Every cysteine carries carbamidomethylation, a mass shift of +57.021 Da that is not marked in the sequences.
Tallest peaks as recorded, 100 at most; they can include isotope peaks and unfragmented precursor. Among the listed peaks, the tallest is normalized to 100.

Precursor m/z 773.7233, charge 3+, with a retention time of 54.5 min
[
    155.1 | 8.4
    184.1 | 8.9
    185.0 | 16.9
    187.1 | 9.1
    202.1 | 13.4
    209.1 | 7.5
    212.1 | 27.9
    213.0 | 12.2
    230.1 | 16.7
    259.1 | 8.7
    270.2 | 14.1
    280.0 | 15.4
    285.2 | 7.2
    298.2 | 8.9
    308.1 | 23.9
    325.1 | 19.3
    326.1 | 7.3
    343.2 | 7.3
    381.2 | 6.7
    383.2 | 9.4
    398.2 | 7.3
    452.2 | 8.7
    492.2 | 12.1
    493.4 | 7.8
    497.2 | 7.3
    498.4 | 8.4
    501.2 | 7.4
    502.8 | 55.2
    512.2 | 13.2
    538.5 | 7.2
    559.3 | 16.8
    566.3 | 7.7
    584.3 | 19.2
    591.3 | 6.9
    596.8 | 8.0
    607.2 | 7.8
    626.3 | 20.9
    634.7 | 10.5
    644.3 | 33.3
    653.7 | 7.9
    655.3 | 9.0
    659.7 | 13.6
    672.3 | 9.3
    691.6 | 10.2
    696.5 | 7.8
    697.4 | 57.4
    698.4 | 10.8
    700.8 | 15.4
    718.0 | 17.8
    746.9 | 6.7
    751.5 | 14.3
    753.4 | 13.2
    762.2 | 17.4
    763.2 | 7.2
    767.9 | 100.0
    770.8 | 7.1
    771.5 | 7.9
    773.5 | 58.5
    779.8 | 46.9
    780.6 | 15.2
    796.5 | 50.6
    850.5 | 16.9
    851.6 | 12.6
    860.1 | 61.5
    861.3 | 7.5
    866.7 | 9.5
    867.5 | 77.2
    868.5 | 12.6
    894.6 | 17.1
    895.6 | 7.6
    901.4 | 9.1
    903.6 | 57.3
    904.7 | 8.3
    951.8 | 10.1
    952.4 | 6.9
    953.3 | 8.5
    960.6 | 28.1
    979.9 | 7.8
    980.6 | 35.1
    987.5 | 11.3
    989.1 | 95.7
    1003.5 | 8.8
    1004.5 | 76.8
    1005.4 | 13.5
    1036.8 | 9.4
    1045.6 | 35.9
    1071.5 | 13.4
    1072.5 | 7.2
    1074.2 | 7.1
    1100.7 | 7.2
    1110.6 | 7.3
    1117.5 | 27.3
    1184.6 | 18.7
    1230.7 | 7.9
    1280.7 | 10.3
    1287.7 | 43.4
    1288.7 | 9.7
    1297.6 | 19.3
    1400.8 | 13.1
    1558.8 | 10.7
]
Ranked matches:
  QTIGNSCGTIGLIHAVANNQDK(+8.01) | 0.99
Modifications: a heavy SILAC label on K22
Chemical formula: C89[13C]6H159N29[15N]2O34S
Monoisotopic mass: 2318.1528 Da
Precursor error: -2.1 ppm
Bonds covered: 20 of 21
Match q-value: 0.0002
Observed mass: 2318.148 Da
Residues the ladder does not order: Q1-T2
Identified fragments:
y1	155.1
a2	202.1
b2-H2O	212.1
b2	230.1
y2	270.2
b3	343.2
b4-NH3	383.2
y3	398.2
b5-NH3	497.2
y9²⁺	502.8
y4	512.2
y10²⁺	559.3
b6-NH3	584.3
y5	626.3
y12²⁺	644.3
y19³⁺	659.7
y6	697.4
y6 iso1	698.4
y13²⁺	700.8
b14-H2O²⁺	718.0
y14²⁺	751.5
b15-H2O²⁺	753.4
precursor-H2O³⁺	767.9
y15²⁺	779.8
y7	796.5
y8-NH3	850.5
y16²⁺	860.1
y8	867.5
y8 iso1	868.5
y17-H2O²⁺	894.6
b9-H2O	901.4
y17²⁺	903.6
y18²⁺	960.6
y19²⁺	989.1
y9	1004.5
y9 iso1	1005.4
y20²⁺	1045.6
b11-H2O	1071.5
b21-H2O²⁺	1074.2
y10	1117.5
b12-H2O	1184.6
y11	1230.7
y12	1287.7
y12 iso1	1288.7
y13	1400.8
y15	1558.8

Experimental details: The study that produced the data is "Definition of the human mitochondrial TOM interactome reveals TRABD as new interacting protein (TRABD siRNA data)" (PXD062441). Sample source (organism): Homo sapiens. Experimental condition: strain: HEK293 Flp-In T-REx; material: whole cell lysate; medium: SILAC DMEM high glucose with 10% dialyzed FBS; time: 72 h after siRNA transfection; silac mix: TRABD siRNA versus non-targeting siRNA. The peptides come from proteins digested with trypsin. Instrument and fragmentation method: Orbitrap Ascend, HCD. Low-resolution MS/MS; allow 0.5 m/z on fragment masses.